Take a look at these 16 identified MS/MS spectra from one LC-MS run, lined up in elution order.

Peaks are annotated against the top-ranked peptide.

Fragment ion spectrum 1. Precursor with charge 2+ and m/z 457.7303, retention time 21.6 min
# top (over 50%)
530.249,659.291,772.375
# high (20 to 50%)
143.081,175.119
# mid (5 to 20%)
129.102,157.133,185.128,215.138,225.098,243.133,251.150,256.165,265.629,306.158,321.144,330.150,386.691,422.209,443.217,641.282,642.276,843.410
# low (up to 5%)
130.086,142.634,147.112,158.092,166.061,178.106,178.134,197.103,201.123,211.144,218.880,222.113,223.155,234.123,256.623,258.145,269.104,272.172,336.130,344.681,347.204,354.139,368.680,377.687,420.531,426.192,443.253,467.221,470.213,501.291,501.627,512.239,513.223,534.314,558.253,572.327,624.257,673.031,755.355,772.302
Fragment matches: y1 +R 175.119, y2 +M 306.158, y3 +H 443.217, y4 +S 530.249, y4++ 265.629, y5 +E 659.291, y5++ 330.150, y6 +L 772.375, y6++ 386.691, y7 +A 843.410, y7++ 422.209, b2 +AA 143.081, b3 +L 256.165, y1-NH3 158.092, y3-NH3 426.192, y4-H2O 512.239, y4-NH3 513.223, y4-H2O++ 256.623, y5-H2O 641.282, y5-H2O++ 321.144, y6-NH3 755.355, y6-H2O++ 377.687, int. AL-CO 157.133, int. AL 185.128, int. SH-CO 197.103, int. LE-CO 215.138, int. SH 225.098, int. LE 243.133, int. HM 269.104, int. ESH-H2O 336.130, int. ESH 354.139, int. LESH 467.221
ID: AALESHMR (very high, 99%)

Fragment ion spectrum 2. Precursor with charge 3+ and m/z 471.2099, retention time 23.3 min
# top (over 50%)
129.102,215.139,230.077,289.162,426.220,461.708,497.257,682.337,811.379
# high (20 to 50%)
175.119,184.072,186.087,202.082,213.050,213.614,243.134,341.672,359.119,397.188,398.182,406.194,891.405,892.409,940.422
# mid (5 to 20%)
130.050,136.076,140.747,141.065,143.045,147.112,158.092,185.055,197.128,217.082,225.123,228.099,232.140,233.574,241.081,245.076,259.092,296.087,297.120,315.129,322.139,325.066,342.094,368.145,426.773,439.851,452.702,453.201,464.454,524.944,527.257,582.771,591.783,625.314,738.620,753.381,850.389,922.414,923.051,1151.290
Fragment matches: y1 +R 175.119, y2 +G 232.140, y3 +G 289.162, y4 +H 426.220, y4++ 213.614, y5 +A 497.257, y6 +Q 625.314, y7 +G 682.337, y7++ 341.672, y8 +E 811.379, y8++ 406.194, y9 +E 940.422, y10++ +L 527.257, y11++ +E 591.783, b2 +ND 230.077, b3 +E 359.119, y1-NH3 158.092, y8-H2O++ 397.188, y9-H2O 922.414, y9-H2O++ 461.708, y11-H2O++ 582.771, b2-NH3 213.050, b3-NH3 342.094, a2 202.082, int. GQ 186.087, int. EL-CO 215.139, int. DE-CO 217.082, int. EL-H2O 225.123, int. EE-H2O 241.081, int. EL 243.134, int. DE 245.076, int. EE 259.092, int. EGQ-H2O 297.120, int. EGQ 315.129
ID: NDELEEGQAHGGR (very high, 99%)

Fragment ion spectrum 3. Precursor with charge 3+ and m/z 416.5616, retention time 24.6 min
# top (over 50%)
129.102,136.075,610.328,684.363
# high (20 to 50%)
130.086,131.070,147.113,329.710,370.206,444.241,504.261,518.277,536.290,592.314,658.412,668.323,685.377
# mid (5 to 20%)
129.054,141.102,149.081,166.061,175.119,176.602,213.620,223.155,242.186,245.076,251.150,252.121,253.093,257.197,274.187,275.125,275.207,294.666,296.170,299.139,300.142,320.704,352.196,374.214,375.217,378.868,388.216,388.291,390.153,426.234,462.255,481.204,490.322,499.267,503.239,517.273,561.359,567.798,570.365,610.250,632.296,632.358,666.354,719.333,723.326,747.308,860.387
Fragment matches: y1 +K 147.113, y2 +K 275.207, y3 +L 388.291, y5 +DE 632.358, y8++ +HDL 499.267, y9++ +H 567.798, y9+++ 378.868, b2 +IH 251.150, b4 +HD 503.239, b4++ 252.121, b7 +LDE 860.387, y1-H2O 129.102, y1-NH3 130.086, y2-H2O 257.197, a2 223.155
ID: IHHDLDELKK (high, 90%)

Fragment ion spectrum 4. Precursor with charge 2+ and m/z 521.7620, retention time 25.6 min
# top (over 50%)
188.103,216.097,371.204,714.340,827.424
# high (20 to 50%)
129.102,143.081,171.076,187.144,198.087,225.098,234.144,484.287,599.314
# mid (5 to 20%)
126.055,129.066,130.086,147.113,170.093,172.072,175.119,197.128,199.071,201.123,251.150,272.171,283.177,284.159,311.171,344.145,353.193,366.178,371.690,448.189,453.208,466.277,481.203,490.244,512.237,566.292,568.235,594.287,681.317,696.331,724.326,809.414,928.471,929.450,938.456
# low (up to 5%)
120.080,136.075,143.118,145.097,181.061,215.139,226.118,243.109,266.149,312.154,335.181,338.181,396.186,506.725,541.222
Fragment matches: y1 +K 147.113, y2 +S 234.144, y3 +H 371.204, y4 +I 484.287, y5 +D 599.314, y6 +D 714.340, y7 +I 827.424, y8 +T 928.471, b2 +NT 216.097, y1-H2O 129.102, y1-NH3 130.086, y3-H2O 353.193, y4-H2O 466.277, y6-H2O 696.331, y7-H2O 809.414, b2-H2O 198.087, b2-NH3 199.071, b3-H2O 311.171, b3-NH3 312.154, b5-H2O 541.222, b7-H2O++ 396.186, a2 188.103, int. TI-CO 187.144, int. TI-H2O 197.128, int. TI 215.139, int. HS 225.098, int. IH 251.150, int. IHS 338.181, int. IDD 344.145, int. DIH 366.178, int. DIHS 453.208, int. DDIH 481.203
ID: NTIDDIHSK (very high, 99%)

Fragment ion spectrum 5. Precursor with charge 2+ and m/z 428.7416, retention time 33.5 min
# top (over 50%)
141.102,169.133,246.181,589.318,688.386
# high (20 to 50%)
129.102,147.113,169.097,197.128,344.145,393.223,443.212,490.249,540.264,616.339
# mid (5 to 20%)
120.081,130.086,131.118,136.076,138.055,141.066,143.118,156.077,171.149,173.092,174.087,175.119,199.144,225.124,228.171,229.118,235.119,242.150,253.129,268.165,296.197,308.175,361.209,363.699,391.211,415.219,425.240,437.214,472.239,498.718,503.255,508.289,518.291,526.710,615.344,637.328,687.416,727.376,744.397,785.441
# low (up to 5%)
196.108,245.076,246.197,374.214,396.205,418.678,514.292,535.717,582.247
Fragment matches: y1 +K 147.113, y2 +V 246.181, y3 +D 361.209, y4 +E 490.249, y5 +V 589.318, y6 +V 688.386, y7 +P 785.441, y7++ 393.223, b2 +AP 169.097, b3 +V 268.165, y1-H2O 129.102, y1-NH3 130.086, y2-H2O 228.171, y4-H2O 472.239, a2 141.102, int. PV-CO 169.133, int. VV-CO 171.149, int. PV 197.128, int. VV 199.144, int. VE 229.118, int. ED 245.076, int. PVV 296.197, int. VED 344.145, int. PVVE 425.240, int. VVED 443.212, int. PVVED 540.264
ID: APVVEDVK (very high, 99%)

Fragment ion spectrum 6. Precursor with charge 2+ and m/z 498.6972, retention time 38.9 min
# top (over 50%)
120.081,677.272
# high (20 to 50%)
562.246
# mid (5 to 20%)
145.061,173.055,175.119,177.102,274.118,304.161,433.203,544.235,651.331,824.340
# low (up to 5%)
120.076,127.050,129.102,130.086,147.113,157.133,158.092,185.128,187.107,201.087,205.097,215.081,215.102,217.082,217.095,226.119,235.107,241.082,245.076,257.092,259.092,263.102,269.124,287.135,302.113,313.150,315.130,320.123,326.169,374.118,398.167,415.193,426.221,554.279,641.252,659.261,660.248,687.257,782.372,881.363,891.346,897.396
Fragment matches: y1 +R 175.119, y2 +E 304.161, y3 +E 433.203, y4 +E 562.246, y5 +D 677.272, y6 +F 824.340, y7 +G 881.363, b2 +DG 173.055, b3 +F 320.123, y1-NH3 158.092, y2-NH3 287.135, y3-H2O 415.193, y4-H2O 544.235, y5-H2O 659.261, y5-NH3 660.248, b3-H2O 302.113, a2 145.061, int. GF-CO 177.102, int. GF 205.097, int. DE-CO 217.082, int. FD-CO 235.107, int. EE-H2O 241.082, int. DE 245.076, int. EE 259.092, int. FD 263.102, int. DEE 374.118, imm F 120.081
ID: DGFDEEER (very high, 99%)

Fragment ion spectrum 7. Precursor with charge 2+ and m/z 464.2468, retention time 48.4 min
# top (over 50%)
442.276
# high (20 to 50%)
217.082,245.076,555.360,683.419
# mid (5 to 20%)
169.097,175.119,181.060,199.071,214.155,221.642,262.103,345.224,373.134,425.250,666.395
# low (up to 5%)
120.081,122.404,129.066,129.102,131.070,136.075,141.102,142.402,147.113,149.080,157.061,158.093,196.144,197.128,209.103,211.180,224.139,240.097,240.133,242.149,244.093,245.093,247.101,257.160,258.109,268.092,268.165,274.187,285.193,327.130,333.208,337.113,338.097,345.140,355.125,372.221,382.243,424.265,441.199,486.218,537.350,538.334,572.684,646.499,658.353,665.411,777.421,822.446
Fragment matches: y1 +R 175.119, y2 +V 274.187, y3 +A 345.224, y4 +P 442.276, y4++ 221.642, y5 +L 555.360, y6 +Q 683.419, b2 +DE 245.076, b3 +Q 373.134, b4 +L 486.218, y1-NH3 158.093, y2-NH3 257.160, y4-H2O 424.265, y4-NH3 425.250, y5-NH3 538.334, y6-NH3 666.395, b3-H2O 355.125, a2 217.082, a3 345.140, int. PA-CO 141.102, int. PA 169.097, int. QL-CO 214.155, int. EQ-H2O 240.097, int. QL 242.149, int. EQ 258.109, int. PAV 268.165
ID: DEQLPAVR (very high, 99%)

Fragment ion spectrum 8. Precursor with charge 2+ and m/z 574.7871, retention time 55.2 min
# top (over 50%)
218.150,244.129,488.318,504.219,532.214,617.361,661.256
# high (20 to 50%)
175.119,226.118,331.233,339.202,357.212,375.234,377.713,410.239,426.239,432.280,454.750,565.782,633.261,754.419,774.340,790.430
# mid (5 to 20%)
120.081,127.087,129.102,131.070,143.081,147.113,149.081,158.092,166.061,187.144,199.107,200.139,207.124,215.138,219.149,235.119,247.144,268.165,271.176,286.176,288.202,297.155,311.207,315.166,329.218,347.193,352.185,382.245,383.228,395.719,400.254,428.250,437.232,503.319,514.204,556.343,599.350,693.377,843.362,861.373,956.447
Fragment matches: y1 +R 175.119, y2 +L 288.202, y3 +S 375.234, y4 +I 488.318, y5 +E 617.361, y6 +H 754.419, y6++ 377.713, y7++ +P 426.239, y8++ +G 454.750, b5 532.214, b6 +E 661.256, b7 +I 774.340, b8 +S 861.373, y1-NH3 158.092, y2-NH3 271.176, y5-H2O 599.350, b5-H2O 514.204, b8-H2O 843.362, b9-H2O 956.447, a5 504.219, a6 633.261, p-H2O++ 565.782, int. PH-CO 207.124, int. PH 235.119
ID: (pyro)-QEGPHEISLR (very high, 99%)

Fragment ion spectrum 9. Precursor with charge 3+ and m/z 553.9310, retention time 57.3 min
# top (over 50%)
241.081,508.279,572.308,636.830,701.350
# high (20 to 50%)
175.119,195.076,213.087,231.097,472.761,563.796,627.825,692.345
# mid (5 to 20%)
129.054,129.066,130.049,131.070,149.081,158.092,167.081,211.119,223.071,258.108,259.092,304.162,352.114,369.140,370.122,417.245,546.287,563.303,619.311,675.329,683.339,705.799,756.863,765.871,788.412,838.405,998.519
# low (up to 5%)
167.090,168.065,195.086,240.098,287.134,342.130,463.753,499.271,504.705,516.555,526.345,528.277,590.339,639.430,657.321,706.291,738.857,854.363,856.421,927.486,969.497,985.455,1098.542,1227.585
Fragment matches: y1 +R 175.119, y2 +E 304.162, y3 +L 417.245, y4 +E 546.287, y5 +E 675.329, y6 +L 788.412, y7++ +R 472.761, y8++ +A 508.279, y9++ +Q 572.308, y10++ +E 636.830, y11++ +E 701.350, y12++ +E 765.871, b2 +EE 259.092, b8 985.455, y1-NH3 158.092, y2-NH3 287.134, y4-H2O 528.277, y5-H2O 657.321, y7-NH3 927.486, y7-H2O++ 463.753, y8-NH3 998.519, y8-H2O++ 499.271, y9-H2O++ 563.303, y9-NH3++ 563.796, y10-H2O++ 627.825, y11-H2O++ 692.345, y12-H2O++ 756.863, b2-H2O 241.081, b3-H2O 370.122, b7-H2O 854.363, a2 231.097, int. EQ-H2O 240.098, int. EQ 258.108
ID: EEEEQARLEELER (very high, 99%)

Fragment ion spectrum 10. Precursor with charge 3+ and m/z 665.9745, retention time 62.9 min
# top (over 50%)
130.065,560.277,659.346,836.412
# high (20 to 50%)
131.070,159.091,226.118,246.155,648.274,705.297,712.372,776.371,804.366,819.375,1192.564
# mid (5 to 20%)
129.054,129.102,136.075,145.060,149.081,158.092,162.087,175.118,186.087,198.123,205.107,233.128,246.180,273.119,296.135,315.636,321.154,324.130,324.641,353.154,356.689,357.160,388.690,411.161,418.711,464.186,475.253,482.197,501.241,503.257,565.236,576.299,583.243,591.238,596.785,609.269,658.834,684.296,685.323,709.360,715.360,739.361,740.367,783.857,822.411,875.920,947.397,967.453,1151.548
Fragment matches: y2 +VK 246.180, y5 +GGD 475.253, y6 +T 576.299, y7 +Y 739.361, y8 +P 836.412, y8++ 418.711, y9 +M 967.453, y11 +PQ 1192.564, y11++ 596.785, b5 501.241, b6 +M(ox) 648.274, b6++ 324.641, b7 +G 705.297, b7++ 353.154, b8 +V 804.366, y1-H2O 129.102, b6-H2O++ 315.636, b8-CH4SO 740.367, a8 776.371, int. PQM 357.160, int. PYTGGD 591.238, imm Y 136.075
ID: DRGATM(ox)GVPQMPYTGGDVK (high, 90%)

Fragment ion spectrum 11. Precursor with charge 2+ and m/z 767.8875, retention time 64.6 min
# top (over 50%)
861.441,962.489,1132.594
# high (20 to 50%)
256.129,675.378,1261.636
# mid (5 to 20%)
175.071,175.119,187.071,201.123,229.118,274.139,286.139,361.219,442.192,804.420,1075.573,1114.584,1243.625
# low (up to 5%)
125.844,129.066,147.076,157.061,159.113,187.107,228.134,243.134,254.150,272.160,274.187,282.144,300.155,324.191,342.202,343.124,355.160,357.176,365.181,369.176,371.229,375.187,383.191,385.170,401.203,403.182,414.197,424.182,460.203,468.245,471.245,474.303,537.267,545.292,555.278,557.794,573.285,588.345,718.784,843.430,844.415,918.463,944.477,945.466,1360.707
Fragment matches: y1 +R 175.119, y2 +V 274.187, y3 +S 361.219, y4 +L 474.303, y5 +N 588.345, y6 +S 675.378, y7 +E 804.420, y8 +G 861.441, y9 +T 962.489, y10 +L 1075.573, y11 +G 1132.594, y12 +E 1261.636, y13 +V 1360.707, b2 +SS 175.071, b3 +V 274.139, b4 +E 403.182, b5 +G 460.203, b6 +L 573.285, y8-H2O 843.430, y8-NH3 844.415, y9-H2O 944.477, y9-NH3 945.466, y11-H2O 1114.584, y11-H2O++ 557.794, y12-H2O 1243.625, b2-H2O 157.061, b3-H2O 256.129, b4-H2O 385.170, b5-H2O 442.192, b6-H2O 555.278, a2 147.076, a4 375.187, a6 545.292, int. SV-CO 159.113, int. EG 187.071, int. SV 187.107, int. LS 201.123, int. NL 228.134, int. VE 229.118, int. GLT-H2O 254.150, int. GLT 272.160, int. EGL-H2O 282.144, int. VEG 286.139, int. EGL 300.155, int. EGLT 401.203
ID: SSVEGLTGESNLSVR (very high, 99%)

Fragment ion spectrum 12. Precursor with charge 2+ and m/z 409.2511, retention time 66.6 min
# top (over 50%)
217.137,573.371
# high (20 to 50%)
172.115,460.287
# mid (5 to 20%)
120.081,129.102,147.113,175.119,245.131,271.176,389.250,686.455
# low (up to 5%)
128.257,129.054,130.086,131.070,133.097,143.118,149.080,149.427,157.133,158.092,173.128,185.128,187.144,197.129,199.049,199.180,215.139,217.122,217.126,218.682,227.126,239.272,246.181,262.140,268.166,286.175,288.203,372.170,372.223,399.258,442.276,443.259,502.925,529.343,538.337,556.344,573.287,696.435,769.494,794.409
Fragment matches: y1 +R 175.119, y2 +L 288.203, y3 +T 389.250, y4 +A 460.287, y5 +L 573.371, y6 +I 686.455, b2 +MI 245.131, y1-NH3 158.092, y2-NH3 271.176, y3-NH3 372.223, y4-H2O 442.276, y4-NH3 443.259, y5-NH3 556.344, a2 217.137, int. LA-CO 157.133, int. LA 185.128, int. TL-CO 187.144, int. TL-H2O 197.129, int. TL 215.139, int. LAT-H2O 268.166, int. LAT 286.175, int. ILAT 399.258
ID: MILATLR (very high, 99%)

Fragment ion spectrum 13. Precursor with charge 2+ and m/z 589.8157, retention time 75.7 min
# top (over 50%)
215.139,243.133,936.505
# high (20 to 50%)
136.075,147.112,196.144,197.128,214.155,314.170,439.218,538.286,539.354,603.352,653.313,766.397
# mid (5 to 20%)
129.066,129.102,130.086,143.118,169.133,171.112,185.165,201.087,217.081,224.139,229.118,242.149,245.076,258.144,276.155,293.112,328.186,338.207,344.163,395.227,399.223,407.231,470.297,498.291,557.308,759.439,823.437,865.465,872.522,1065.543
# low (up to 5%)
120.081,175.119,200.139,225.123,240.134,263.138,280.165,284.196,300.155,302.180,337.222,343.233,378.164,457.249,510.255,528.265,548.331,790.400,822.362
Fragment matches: y1 +K 147.112, y2 +E 276.155, y3 +Y 439.218, y4 +V 538.286, y5 +D 653.313, y6 +L 766.397, y7 +V 865.465, y8 +A 936.505, y9 +E 1065.543, b2 +LE 243.133, b3 +A 314.170, y1-H2O 129.102, y1-NH3 130.086, y2-H2O 258.144, b2-H2O 225.123, b4-H2O 395.227, a2 215.139, int. AV-CO 143.118, int. AV 171.112, int. EA 201.087, int. LD 229.118, int. VY 263.138, int. AVL 284.196, int. YE 293.112, int. EAV 300.155, int. VLD 328.186, int. DVY 378.164, int. AVLD 399.223, imm Y 136.075
ID: LEAVLDVYEK (very high, 99%)

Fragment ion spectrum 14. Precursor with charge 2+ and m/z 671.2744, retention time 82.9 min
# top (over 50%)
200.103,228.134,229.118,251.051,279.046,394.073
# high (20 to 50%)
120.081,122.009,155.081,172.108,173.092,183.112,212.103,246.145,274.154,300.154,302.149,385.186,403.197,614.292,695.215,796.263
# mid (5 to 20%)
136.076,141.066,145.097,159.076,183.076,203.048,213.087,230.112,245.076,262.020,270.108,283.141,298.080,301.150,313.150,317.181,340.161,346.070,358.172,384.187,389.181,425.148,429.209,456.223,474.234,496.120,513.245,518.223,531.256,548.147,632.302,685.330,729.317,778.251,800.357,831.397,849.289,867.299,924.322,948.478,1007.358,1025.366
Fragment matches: y2 +QV 246.145, y3 +A 317.181, y10 948.478, b2 +C(mmts)E 279.046, b3 +D 394.073, b5 +PG 548.147, b6 +F 695.215, b7 +T 796.263, b8 +A 867.299, b9 +G 924.322, b10 +T 1025.366, y2-H2O 228.134, y2-NH3 229.118, y3-NH3 300.154, b7-H2O 778.251, b8-H2O 849.289, b10-H2O 1007.358, a1 122.009, a2 251.051, int. TAG-H2O 212.103, int. TAG 230.112, int. DPG 270.108, int. TAQ-H2O 283.141, int. TAQ 301.150, int. PGF 302.149, int. GTAQ 358.172, int. PGFT 403.197, int. PGFTA 474.234, int. PGFTAG 531.256, imm F 120.081
ID: C(mmts)EDPGFTAGTAQV (very high, 99%)

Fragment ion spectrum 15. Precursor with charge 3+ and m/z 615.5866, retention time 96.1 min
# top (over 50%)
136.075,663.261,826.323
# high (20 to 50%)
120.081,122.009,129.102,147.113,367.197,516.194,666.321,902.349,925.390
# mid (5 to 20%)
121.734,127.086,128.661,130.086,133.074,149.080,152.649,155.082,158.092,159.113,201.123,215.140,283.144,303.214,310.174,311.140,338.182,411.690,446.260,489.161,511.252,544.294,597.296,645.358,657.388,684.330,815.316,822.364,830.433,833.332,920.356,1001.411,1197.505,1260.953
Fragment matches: y1 +K 147.113, y2 +Y 310.174, y3 +G 367.197, y4 +C(mmts) 516.194, y5 +F 663.261, y6 +Y 826.323, y7 +V 925.390, b2 +LS 201.123, b3 +H 338.182, b6 +TGT 597.296, b7 +S 684.330, b8 +C(mmts) 833.332, b9 +S 920.356, y1-H2O 129.102, y1-NH3 130.086, b7-H2O 666.321, b8-H2O 815.316, b9-H2O 902.349, b10-H2O 1001.411, int. YF-CO 283.144, int. YF 311.140, imm F 120.081, imm Y 136.075
ID: LSHTGTSC(mmts)SVYFC(mmts)GYK (very high, 99%)

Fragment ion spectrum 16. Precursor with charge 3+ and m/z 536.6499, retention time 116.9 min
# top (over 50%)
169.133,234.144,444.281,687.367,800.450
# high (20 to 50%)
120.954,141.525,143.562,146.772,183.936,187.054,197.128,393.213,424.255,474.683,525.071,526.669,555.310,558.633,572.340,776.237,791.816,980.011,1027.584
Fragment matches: y2 +SK 234.144, y4 +PI 444.281, y5 +Q 572.340, y6 +D 687.367, y7 +L 800.450, y9 +NL 1027.584, y5-NH3 555.310, int. PV-CO 169.133, int. PV 197.128, int. PVLN 424.255
ID: ASLPVLNLLDQPISK (high, 90%)

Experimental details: The analysed material came from Marchantia polymorpha. Digestion enzyme: trypsin. Measured on Orbitrap Exploris 480 (HCD).